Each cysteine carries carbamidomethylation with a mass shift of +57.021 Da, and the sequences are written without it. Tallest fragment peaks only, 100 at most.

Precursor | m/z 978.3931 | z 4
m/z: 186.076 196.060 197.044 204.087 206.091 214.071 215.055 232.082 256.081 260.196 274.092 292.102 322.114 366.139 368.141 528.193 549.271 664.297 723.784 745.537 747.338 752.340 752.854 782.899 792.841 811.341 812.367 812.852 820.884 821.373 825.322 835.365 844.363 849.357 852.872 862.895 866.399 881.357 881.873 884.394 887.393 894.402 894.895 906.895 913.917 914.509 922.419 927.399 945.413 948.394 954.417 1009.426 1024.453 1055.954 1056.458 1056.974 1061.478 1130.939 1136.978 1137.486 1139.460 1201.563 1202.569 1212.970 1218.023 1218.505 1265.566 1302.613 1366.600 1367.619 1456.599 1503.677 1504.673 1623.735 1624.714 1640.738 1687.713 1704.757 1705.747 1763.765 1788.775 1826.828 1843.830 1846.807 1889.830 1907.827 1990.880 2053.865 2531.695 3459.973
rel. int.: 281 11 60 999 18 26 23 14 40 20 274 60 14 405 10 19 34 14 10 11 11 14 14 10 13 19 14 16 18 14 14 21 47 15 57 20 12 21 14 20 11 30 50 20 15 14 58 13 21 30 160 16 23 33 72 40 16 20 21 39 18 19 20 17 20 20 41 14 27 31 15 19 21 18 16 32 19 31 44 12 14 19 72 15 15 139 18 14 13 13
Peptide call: SNHTGFLHM[Oxidation]DCEIK plus an N-glycan near 2206 Da; its composition is open (prob. 90%)
Observed mass: 3909.543 Da
Ion assignments: 204.087 [HexNAc oxonium]; 366.139 [HexHexNAc oxonium]; 186.076 [HexNAc-H2O oxonium]; 274.092 [NeuAc-H2O oxonium]; 954.417 [Y1^2+]; 1907.827 [Y1]; 1056.458 [Y2^2+ isotope]; 292.102 [NeuAc oxonium]; 852.872 [Y0^2+]; 1705.747 [Y0 isotope]; 1265.566 [y10]; 1137.486 [Y3^2+ isotope]; 549.271 [y4]; 1055.954 [Y2^2+]; 1704.757 [Y0]; 948.394 [y7]; 1504.673 [y12 isotope]; 1136.978 [Y3^2+]; 260.196 [y2]; 1202.569 [y10-CH4SO isotope]; 884.394 [y7-CH4SO]; 528.193 [Hex2HexNAc oxonium]; 1503.677 [y12]; 811.341 [y6]; 1201.563 [y10-CH4SO]; 1139.460 [b10-NH3]; 1061.478 [y8]; 1302.613 [y11-CH4SO]; 752.340 [y12^2+]; 322.114 [b3-NH3]; 664.297 [y5]; 747.338 [y6-CH4SO]

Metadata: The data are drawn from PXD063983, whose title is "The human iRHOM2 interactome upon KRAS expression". The sample was taken from Homo sapiens. Recorded for this sample: material: cells (anti-HA immunoprecipitate); genotype: HA-iRhom2 wild type; treatment: GFP control; medium: DMEM high glucose with 10% FBS; extract: anti-HA pull-down, on-bead tryptic digest. Protein cleavage by trypsin. Mass spectrometer: Q Exactive. Fragmentation method: HCD.